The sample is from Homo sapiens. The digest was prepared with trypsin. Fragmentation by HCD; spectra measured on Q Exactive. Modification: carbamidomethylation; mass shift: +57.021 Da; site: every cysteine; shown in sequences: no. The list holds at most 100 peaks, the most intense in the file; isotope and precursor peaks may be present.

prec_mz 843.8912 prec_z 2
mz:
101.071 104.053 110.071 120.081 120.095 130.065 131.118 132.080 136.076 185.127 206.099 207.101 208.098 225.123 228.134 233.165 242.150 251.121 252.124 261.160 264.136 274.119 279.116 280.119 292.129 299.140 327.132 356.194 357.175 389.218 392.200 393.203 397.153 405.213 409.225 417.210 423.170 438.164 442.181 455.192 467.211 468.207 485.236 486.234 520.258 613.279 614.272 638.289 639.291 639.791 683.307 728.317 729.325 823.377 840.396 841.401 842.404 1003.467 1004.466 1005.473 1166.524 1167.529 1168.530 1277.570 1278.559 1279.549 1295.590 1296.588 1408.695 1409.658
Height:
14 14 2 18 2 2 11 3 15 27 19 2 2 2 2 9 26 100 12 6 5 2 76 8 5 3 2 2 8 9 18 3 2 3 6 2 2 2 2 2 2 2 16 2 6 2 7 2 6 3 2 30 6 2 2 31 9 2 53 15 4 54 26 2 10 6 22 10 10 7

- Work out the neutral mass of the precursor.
  Mass (neutral) 1685.768 Da, computed as (m/z − 1.00728) × 2.

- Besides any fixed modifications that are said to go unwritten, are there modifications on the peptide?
  Yes, list a heavy SILAC label on R13.

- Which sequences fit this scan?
  1. MFLQYYLNEQGDR[+10.0083], 99%

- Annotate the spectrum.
  101.071 [imm. Q] | 104.053 [imm. M] | 120.081 [imm. F] | 136.076 [imm. Y] | 185.127 [y1+] | 228.134 [internal LN] | 233.165 [internal FL-CO] | 242.150 [internal LQ] | 251.121 [a2+] | 252.124 [a2+ 13C] | 261.160 [internal FL] | 264.136 [internal QY-CO] | 279.116 [b2+] | 280.119 [b2+ 13C] | 292.129 [internal QY] | 299.140 [internal YY-CO] | 327.132 [internal YY] | 357.175 [y3+] | 389.218 [internal FLQ] | 392.200 [b3+] | 393.203 [b3+ 13C] | 405.213 [internal LQY] | 455.192 [internal QYY] | 468.207 [y4-NH3+] | 485.236 [y4+] | 486.234 [y4+ 13C] | 520.258 [b4+] | 614.272 [y5+] | 639.291 [y10-H2O++] | 639.791 [y10-H2O++ 13C] | 728.317 [y6+] | 729.325 [y6+ 13C] | 841.401 [y7+] | 842.404 [y7+ 13C] | 1004.466 [y8+] | 1005.473 [y8+ 13C] | 1167.529 [y9+] | 1168.530 [y9+ 13C] | 1277.570 [y10-H2O+] | 1278.559 [y10-NH3+] | 1295.590 [y10+] | 1296.588 [y10+ 13C]